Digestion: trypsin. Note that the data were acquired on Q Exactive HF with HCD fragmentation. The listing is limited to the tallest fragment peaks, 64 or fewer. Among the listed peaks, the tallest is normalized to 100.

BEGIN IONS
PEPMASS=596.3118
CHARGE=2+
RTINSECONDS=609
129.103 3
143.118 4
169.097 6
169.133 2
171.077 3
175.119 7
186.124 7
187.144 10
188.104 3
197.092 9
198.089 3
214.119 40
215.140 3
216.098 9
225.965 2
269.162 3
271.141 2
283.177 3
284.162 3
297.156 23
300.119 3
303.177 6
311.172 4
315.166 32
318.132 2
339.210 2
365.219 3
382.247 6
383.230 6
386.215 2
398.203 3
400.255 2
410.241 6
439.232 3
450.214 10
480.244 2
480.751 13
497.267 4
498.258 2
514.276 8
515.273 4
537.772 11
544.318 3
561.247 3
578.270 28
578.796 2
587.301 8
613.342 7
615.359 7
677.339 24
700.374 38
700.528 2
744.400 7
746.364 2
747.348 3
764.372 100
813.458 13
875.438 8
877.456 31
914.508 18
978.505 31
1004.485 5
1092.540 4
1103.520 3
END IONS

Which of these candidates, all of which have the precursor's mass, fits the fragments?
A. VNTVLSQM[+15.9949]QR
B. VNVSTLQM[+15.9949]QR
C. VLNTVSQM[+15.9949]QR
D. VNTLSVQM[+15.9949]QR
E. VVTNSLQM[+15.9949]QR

VNTLSVQM[+15.9949]QR (D).

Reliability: near certain, 99%
Annotated peaks:
m/z 175.119: y1
m/z 303.177: y2
m/z 450.214: y3
m/z 578.270: y4
m/z 677.339: y5
m/z 764.372: y6
m/z 877.456: y7
m/z 439.232: y7^2
m/z 978.505: y8
m/z 1092.540: y9
m/z 214.119: b2
m/z 315.166: b3
m/z 386.215: y3-CH4SO
m/z 514.276: y4-CH4SO
m/z 561.247: y4-NH3
m/z 613.342: y5-CH4SO
m/z 700.374: y6-CH4SO
m/z 746.364: y6-H2O
m/z 747.348: y6-NH3
m/z 813.458: y7-CH4SO
m/z 914.508: y8-CH4SO
m/z 480.751: y8-H2O^2
m/z 537.772: y9-H2O^2
m/z 197.092: b2-NH3
m/z 297.156: b3-H2O
m/z 410.241: b4-H2O
m/z 497.267: b5-H2O
m/z 498.258: b5-NH3
m/z 186.124: a2
m/z 587.301: parent-H2O^2
m/z 187.144: int TL-CO
m/z 188.104: int NT-CO
m/z 198.089: int NT-H2O
m/z 215.140: int TL
m/z 216.098: int NT